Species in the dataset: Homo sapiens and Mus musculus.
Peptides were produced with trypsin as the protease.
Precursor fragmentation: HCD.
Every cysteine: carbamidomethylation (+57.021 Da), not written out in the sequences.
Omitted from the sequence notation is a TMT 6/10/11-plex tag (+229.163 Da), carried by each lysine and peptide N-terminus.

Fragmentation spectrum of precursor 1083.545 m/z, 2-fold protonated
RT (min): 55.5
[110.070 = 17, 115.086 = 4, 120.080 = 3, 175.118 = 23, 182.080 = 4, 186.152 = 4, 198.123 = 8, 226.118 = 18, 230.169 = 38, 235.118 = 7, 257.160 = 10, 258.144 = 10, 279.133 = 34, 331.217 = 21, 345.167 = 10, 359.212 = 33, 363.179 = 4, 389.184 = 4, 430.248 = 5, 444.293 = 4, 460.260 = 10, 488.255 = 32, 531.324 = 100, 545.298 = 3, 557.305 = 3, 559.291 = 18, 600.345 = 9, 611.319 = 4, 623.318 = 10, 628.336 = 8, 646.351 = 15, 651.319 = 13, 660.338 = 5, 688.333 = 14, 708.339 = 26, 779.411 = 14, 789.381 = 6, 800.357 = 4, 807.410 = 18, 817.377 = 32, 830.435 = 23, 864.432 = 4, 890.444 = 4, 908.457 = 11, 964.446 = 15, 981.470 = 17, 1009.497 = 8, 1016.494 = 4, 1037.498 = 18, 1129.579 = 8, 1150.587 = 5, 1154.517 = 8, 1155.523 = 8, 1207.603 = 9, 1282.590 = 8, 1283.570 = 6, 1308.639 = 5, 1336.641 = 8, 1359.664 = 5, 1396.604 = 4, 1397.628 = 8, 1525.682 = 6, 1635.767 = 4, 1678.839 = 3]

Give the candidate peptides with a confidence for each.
{"EEYGVTELGEPSN[+0.9840]SAVVR": "very strong"}

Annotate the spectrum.
175.118: y1+, 230.169: cleaved tag, 257.160: y2-NH3+, 258.144: int(GVT), 331.217: a1+, 359.212: b1+, 444.293: y4+, 460.260: a2+, 488.255: b2+, 531.324: y5+, 623.318: a3+, 628.336: y6-H2O+, 646.351: y6+, 651.319: b3+, 708.339: b4+, 779.411: a5+, 807.410: b5+, 830.435: y8+, 890.444: b6-H2O+, 908.457: b6+, 1009.497: a7+, 1016.494: y10+, 1037.498: b7+, 1129.579: y11+, 1150.587: b8+, 1207.603: b9+, 1336.641: b10+, 1359.664: y13+, 1635.767: b13+, 1678.839: y16+

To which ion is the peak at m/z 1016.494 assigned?
m/z 1016.494 is assigned as y10+, that is, the last 10 residues (GEPSNSAVVR), charge 1+.

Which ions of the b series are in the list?
b1, b2, b3, b4, b5, b6, b7, b8, b9, b10 and b13.

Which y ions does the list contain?
y1, y4, y5, y6, y8, y10, y11, y13 and y16.